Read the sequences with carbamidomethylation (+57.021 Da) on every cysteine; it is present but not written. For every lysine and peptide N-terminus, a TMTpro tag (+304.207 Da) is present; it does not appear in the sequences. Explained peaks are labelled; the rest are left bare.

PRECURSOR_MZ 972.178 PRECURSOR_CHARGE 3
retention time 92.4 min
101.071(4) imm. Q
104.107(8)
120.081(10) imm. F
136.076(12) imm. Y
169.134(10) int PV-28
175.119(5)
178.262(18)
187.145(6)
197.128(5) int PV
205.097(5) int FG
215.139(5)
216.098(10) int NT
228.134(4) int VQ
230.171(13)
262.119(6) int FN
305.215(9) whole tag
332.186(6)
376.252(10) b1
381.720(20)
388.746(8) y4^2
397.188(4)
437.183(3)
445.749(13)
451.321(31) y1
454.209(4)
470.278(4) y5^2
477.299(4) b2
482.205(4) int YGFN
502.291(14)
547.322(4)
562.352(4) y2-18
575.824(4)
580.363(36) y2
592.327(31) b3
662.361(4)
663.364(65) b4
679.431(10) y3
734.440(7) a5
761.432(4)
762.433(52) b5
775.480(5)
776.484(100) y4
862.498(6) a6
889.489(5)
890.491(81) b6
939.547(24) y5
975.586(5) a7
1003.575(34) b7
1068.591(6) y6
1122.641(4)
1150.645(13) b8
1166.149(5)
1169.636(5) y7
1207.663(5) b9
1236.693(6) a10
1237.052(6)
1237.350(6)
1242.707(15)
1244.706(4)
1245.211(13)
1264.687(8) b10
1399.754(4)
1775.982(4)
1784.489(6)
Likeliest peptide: ATDAVQIFGGYGFNTEYPVEK (confidence 0.99)
Modified residues: only the fixed ones
Calculated mass: 2913.5046 Da
Explained intensity: 75%
Bonds covered: 17 of 20
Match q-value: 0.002
Taxon: Mus musculus
Termini: one end was not made by the enzyme
Stretches of unproven order: Y11-N14

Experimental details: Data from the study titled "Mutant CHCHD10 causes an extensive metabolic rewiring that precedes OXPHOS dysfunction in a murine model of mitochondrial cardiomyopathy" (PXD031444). Origin (species): Mus musculus. Recorded for this sample: material: heart. The peptides come from proteins digested with trypsin. Instrument: Orbitrap Fusion Lumos (fragmentation by HCD).